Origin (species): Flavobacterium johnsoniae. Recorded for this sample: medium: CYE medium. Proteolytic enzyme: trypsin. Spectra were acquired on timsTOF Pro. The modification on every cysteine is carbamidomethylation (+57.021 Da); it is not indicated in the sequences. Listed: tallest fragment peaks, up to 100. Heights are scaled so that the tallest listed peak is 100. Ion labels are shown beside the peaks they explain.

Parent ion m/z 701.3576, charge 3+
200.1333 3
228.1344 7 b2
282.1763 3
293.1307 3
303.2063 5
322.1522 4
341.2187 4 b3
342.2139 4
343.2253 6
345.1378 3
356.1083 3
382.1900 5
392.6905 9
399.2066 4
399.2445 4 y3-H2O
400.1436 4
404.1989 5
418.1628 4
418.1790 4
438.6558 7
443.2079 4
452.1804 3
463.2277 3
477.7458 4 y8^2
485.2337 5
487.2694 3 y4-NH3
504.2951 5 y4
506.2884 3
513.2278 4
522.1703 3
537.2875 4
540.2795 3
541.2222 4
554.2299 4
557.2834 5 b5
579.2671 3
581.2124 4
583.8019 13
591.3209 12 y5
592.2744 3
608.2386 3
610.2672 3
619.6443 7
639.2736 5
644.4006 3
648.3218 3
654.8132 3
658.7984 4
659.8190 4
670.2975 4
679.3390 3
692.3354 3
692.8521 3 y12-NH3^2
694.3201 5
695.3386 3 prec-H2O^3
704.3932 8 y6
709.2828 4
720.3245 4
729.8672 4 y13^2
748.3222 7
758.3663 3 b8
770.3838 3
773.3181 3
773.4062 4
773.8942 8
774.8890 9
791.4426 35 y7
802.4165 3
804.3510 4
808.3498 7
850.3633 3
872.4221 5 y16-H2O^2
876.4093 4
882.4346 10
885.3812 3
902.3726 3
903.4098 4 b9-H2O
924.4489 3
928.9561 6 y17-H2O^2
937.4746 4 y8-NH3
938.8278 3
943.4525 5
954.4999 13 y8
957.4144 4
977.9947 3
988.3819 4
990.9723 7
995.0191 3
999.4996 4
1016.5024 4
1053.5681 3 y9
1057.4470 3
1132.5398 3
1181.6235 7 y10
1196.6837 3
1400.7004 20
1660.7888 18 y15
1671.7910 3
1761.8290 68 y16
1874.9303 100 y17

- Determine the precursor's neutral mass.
  Neutral mass = 3 × (m/z − 1.00728) = 2101.051 Da.

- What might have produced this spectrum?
  NILTDSGGYQVYSLSSNRK, 99%

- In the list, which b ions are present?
  b2, b3, b5 and b8.

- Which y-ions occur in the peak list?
  y4, y5, y6, y7, y8, y9, y10, y13, y15, y16 and y17.

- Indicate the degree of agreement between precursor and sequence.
  Calculation gives m/z 701.3553, hence an error of +3.3 ppm.

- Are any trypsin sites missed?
  1; cleavage was missed after R18.